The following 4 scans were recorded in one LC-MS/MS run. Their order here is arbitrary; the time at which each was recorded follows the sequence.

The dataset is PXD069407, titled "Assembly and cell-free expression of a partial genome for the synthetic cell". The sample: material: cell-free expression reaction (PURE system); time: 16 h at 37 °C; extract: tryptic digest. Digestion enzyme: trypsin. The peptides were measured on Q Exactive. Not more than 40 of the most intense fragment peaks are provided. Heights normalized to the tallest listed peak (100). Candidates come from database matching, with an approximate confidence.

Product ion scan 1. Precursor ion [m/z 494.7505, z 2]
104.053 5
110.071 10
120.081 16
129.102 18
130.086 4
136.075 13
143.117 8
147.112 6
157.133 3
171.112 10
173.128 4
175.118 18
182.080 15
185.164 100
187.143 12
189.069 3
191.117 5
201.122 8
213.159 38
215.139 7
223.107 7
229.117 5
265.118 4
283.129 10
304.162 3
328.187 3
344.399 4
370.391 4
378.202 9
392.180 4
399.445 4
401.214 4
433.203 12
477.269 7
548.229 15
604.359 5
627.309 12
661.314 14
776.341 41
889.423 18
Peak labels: 175.118 -> y1+, 304.162 -> y2+, 433.203 -> y3+, 548.229 -> y4+, 661.314 -> y5+, 776.341 -> y6+, 889.423 -> y7+, 213.159 -> b2+, 328.187 -> b3+, 185.164 -> a2+, 201.122 -> internal LD-CO, 229.117 -> internal LD
Assignment: VLDIDEER
Probability correct: 99%
Could also be: none
Elution time: 55.7 minutes

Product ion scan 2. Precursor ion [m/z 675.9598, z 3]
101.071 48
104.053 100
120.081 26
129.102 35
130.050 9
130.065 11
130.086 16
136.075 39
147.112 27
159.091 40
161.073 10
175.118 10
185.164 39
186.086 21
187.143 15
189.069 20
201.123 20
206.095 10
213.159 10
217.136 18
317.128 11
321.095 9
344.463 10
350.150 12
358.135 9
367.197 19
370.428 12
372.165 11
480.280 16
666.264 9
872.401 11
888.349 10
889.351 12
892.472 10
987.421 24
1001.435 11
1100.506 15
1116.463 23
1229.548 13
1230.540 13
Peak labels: 147.112 -> y1+, 367.197 -> y3+, 480.280 -> y4+, 888.349 -> y5+, 1001.435 -> y6+, 1116.463 -> y7+, 1229.548 -> y8+, 189.069 -> b2+, 317.128 -> b3+, 666.264 -> b5+, 129.102 -> y1-H2O+, 130.086 -> y1-NH3+, 161.073 -> a2+, 186.086 -> internal GQ, 350.150 -> internal WY, 372.165 -> internal GQW, 101.071 -> imm. Q, 104.053 -> imm. M, 136.075 -> imm. Y, 159.091 -> imm. W
Assignment: MGQWYMIDIC[+305.0682]LGYK
Probability correct: 90%
Could also be: none
Elution time: 107.6 minutes

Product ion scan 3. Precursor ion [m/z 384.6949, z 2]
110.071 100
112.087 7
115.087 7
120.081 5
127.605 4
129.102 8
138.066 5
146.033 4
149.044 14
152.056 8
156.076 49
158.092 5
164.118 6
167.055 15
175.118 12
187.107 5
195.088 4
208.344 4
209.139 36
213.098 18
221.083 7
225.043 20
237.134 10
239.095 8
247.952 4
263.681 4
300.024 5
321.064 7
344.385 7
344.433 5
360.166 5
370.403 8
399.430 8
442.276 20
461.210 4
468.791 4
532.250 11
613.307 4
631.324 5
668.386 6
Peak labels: 156.076 -> y1+, 213.098 -> y2+, 360.166 -> y3+, 461.210 -> y4+, 532.250 -> y5+, 631.324 -> y6+, 237.134 -> b2+, 613.307 -> b6+, 138.066 -> y1-H2O+, 195.088 -> y2-H2O+, 209.139 -> a2+, 110.071 -> imm. H, 120.081 -> imm. F
Assignment: HVATFGH
Probability correct: 99%
Could also be: none
Elution time: 26.3 minutes

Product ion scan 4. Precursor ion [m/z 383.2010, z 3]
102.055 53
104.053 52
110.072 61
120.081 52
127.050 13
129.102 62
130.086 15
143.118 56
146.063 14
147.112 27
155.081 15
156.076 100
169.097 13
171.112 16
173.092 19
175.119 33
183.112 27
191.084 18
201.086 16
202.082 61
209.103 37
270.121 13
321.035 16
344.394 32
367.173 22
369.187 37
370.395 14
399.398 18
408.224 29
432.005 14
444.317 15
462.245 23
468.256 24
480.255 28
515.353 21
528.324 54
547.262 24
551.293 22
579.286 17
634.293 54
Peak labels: 156.076 -> y1+, 270.121 -> y2+, 369.187 -> y3+, 468.256 -> y4+, 209.103 -> b2+, 367.173 -> b4+, 480.255 -> b5+, 551.293 -> b6+, 127.050 -> y2-NH3++, 579.286 -> y5-H2O+, 462.245 -> b5-H2O+, 102.055 -> imm. E, 110.072 -> imm. H
Assignment: AHGTIAEVVNH
Probability correct: 99%
Could also be: none
Elution time: 45.2 minutes